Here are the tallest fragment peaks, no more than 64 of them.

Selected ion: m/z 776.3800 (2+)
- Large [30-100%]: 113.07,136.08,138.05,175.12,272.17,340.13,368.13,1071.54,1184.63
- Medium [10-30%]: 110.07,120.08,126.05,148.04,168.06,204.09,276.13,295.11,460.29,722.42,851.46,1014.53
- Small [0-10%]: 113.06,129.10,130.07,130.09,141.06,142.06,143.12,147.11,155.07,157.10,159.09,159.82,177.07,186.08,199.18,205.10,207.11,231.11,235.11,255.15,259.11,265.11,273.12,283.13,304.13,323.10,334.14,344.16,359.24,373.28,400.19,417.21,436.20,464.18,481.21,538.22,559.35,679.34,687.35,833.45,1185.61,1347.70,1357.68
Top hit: [Carbamidomethyl]-M[Oxidation]YLGYEYVTAIR, probability 80%
Peak assignments:
| m/z | ion |
|---|---|
| 136.08 | Y immonium |
| 175.12 | y1 |
| 177.07 | a1 |
| 304.13 | b2-CH4SO |
| 340.13 | a2 |
| 359.24 | y3 |
| 368.13 | b2 |
| 417.21 | b3-CH4SO |
| 460.29 | y4 |
| 481.21 | b3 |
| 559.35 | y5 |
| 722.42 | y6 |
| 833.45 | y7-H2O |
| 851.46 | y7 |
| 1014.53 | y8 |
| 1071.54 | y9 |
| 1184.63 | y10 |
| 1347.70 | y11 |

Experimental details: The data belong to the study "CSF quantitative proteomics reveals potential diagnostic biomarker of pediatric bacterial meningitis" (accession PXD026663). organism=Homo sapiens. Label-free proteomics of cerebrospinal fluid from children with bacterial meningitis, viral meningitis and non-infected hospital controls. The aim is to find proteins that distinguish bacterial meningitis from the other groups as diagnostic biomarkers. Experimental condition: material: cerebrospinal fluid. Proteins were subjected to digestion with trypsin. Mass spectrometer used: Q Exactive. Peaks come from MaxQuant's processed lists, in which most multiply charged fragments are given as 1+.